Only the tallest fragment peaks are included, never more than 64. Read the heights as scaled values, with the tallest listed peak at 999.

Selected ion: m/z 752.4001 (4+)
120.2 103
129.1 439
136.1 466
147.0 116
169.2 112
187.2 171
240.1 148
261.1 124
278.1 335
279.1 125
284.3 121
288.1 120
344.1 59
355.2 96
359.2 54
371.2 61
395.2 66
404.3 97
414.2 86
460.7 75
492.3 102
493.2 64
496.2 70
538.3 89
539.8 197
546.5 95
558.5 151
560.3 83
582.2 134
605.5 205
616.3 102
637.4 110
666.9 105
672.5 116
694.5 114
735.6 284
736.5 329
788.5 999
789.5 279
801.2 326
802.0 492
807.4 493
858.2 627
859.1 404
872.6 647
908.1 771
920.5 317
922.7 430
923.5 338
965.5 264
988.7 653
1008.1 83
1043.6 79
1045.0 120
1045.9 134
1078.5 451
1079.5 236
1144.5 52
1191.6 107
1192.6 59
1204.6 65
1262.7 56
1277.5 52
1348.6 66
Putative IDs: unidentified
Measured neutral mass: 3005.571 Da

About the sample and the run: The protease here was trypsin. Precursors were fragmented using HCD; instrument: Orbitrap Fusion. The fragment scans are low resolution (about ±0.5 m/z).